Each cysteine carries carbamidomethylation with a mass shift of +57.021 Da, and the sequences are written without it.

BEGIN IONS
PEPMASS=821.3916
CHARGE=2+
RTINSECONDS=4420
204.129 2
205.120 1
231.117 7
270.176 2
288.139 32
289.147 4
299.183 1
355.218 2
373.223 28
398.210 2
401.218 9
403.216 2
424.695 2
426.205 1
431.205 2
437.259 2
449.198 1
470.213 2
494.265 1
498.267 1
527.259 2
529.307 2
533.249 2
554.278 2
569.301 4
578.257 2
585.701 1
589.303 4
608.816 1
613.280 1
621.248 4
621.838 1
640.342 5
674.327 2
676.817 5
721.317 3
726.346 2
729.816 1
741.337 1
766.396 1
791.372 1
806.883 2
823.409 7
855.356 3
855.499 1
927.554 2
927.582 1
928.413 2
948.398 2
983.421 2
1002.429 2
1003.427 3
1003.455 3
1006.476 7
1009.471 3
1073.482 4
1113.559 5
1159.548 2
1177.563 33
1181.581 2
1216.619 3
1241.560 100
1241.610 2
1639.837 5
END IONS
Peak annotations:
855.36  y7
1002.43  y8
1073.48  y9
1241.56  y11
231.12  b2
288.14  b3
401.22  b4
498.27  b5
569.30  b6
640.34  b7
529.31  y5-64
1009.47  y9-64
1177.56  y11-64
373.22  a4
270.18  internal VGI
Match: MVGIPAAFDM[+15.9949]M[+15.9949]LTGR
Assignment confidence: 0.99
Competing matches: none in contention
PTMs: oxidation on M10 and oxidation on M11
Precursor error: -2.3 ppm
Explained intensity: 68%
Source protein: enoyl-CoA hydratase (HADHA, A0A3Q1NDR1)
Protein's organism: Bos taurus
Precursor neutral mass: 1640.769 Da

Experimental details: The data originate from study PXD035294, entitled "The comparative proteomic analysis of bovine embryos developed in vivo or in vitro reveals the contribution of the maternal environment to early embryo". Sampled organism(s): Bos taurus. Recorded for this sample: material: pool of 4 embryos; time: 4-6 cell stage. Proteins were proteolysed with trypsin. Tandem mass spectra were obtained on timsTOF.